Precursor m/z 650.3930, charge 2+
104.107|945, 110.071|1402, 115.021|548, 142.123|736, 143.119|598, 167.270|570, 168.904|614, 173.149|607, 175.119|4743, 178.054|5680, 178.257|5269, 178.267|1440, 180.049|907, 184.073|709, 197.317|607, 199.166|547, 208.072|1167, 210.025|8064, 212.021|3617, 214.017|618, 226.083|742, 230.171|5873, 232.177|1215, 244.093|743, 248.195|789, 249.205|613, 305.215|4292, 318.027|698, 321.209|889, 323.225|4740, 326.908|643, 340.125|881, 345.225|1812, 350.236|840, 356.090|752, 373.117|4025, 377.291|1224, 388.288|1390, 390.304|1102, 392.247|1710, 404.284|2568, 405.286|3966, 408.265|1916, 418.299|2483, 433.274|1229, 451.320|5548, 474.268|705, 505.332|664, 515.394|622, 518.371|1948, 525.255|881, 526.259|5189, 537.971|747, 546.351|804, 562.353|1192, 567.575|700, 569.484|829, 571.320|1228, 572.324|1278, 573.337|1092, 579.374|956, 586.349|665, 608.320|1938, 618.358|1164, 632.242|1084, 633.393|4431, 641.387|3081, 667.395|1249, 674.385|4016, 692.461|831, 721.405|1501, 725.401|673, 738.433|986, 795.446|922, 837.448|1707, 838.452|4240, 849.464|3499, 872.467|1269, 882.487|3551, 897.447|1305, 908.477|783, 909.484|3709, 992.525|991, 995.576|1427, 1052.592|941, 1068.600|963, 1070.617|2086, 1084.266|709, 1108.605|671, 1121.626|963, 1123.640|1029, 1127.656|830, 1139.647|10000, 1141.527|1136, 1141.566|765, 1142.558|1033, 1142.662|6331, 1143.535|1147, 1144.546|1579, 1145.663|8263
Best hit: (+304.21)-ISGASEK(+304.21)
Match confidence: 0.90
Runners-up: n/a
Modified residues: a TMTpro tag on the N-terminus and a TMTpro tag on K7; Molecular formula: C44[13C]14H100N10[15N]4O18; Monoisotopic mass: 1298.7691 Da; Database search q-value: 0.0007; Taxon: Mus musculus; Neutral mass: 1298.771 Da; Residues the ladder does not order: S5-E6
Peaks accounted for: 305.215 is tag ion | 390.304 is a1 | 418.299 is b1 | 451.320 is y1 | 505.332 is b2 | 562.353 is b3 | 633.393 is b4 | 641.387 is prec-H2O²⁺ | 667.395 is y3 | 721.405 is y4-NH3 | 738.433 is y4 | 849.464 is b6 | 882.487 is y6

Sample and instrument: The sample was taken from Mus musculus. Conditions of this sample: material: heart. The proteins underwent trypsin digestion. Mass spectrometer Orbitrap Fusion Lumos, fragmentation HCD.